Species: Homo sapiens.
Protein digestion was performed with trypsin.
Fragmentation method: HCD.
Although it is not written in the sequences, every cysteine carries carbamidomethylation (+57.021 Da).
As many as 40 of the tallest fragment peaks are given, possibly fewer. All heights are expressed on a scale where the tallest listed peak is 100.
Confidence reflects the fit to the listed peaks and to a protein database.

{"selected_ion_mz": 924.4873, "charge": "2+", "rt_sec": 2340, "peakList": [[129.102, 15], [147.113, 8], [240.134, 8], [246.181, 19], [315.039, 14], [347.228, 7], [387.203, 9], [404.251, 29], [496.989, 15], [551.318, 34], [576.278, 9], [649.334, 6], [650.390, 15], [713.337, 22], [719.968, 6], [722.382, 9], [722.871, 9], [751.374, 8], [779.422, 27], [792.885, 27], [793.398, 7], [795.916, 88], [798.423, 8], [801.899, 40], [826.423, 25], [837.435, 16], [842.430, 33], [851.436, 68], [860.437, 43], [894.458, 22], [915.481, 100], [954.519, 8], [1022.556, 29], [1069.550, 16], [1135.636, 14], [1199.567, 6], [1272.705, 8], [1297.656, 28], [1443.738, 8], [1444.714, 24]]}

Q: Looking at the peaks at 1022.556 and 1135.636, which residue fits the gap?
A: Taking the difference yields 113.080, in agreement with leucine or isoleucine (L/I), residue mass 113.084.

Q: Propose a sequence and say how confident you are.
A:
1) KEFGGGHIKDEVFGTVK (confidence 99%)

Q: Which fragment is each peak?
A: 129.102: y1-H2O, 147.113: y1, 240.134: b2-H2O, 246.181: y2, 347.228: y3, 387.203: b3-H2O, 404.251: y4, 551.318: y5, 576.278: b6, 649.334: b12 2+, 650.390: y6, 713.337: b7, 722.382: y14 2+, 722.871: b13 2+, 751.374: b14 2+, 779.422: y7, 792.885: b15-H2O 2+, 793.398: b15-NH3 2+, 795.916: y15 2+, 798.423: a8, 801.899: b15 2+, 826.423: b8, 842.430: b16-H2O 2+, 851.436: b16 2+, 860.437: y16 2+, 894.458: y8, 915.481: precursor-H2O 2+, 954.519: b9, 1022.556: y9, 1069.550: b10, 1135.636: y10, 1272.705: y11, 1297.656: b12, 1444.714: b13

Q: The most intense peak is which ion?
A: At m/z 915.481: precursor-H2O 2+, corresponding to the whole peptide after loss of water.

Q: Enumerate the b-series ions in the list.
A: b6, b7, b8, b9, b10, b12, b13, b14, b15 and b16.